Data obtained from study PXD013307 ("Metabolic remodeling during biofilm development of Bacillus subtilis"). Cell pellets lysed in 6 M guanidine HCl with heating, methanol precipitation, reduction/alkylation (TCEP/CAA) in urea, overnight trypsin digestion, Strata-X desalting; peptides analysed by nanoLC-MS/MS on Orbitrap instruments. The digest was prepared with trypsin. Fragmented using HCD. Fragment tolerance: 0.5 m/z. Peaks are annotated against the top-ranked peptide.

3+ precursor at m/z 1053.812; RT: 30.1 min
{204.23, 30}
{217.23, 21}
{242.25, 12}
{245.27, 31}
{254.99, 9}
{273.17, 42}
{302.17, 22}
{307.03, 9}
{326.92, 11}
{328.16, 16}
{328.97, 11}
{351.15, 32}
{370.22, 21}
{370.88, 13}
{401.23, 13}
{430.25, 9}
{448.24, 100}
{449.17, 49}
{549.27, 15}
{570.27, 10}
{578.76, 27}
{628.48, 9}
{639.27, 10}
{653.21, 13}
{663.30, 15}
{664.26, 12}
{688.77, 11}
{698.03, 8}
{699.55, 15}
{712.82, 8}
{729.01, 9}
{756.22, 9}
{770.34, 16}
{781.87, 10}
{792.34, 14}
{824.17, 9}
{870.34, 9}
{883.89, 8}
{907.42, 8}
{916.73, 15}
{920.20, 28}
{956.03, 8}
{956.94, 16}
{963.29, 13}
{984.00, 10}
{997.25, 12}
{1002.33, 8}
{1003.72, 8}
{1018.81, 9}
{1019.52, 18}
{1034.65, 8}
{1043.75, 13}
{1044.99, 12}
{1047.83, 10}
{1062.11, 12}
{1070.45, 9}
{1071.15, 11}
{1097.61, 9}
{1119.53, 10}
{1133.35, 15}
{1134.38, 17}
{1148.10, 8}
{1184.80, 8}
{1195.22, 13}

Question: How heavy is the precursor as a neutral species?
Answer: 3158.414 Da, where the mass equals 3 times (m/z − 1.00728).

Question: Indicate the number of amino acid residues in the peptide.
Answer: It contains 32 residues.

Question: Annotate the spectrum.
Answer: 204.23 [y2], 273.17 [b4], 351.15 [y3], 401.23 [b5], 430.25 [y4-H2O], 448.24 [y4], 549.27 [y5], 639.27 [b8-NH3], 663.30 [y6], 712.82 [b15²⁺], 770.34 [b9], 1002.33 [y9-NH3], 1019.52 [y9], 1047.83 [precursor-H2O³⁺], 1062.11 [b23-H2O²⁺], 1071.15 [b23²⁺], 1097.61 [b12]

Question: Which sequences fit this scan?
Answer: GSGAKPGTNPETCSHCGGSGQLNVEQNTPFGK
Chance of being right: 0.99
Other possibilities: none in contention

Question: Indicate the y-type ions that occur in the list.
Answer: y2, y3, y4, y5, y6 and y9.

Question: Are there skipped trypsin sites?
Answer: It has none.

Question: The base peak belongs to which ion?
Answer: The peak at m/z 448.24 is assigned to y4, which represents the last 4 residues (PFGK), charge 1+.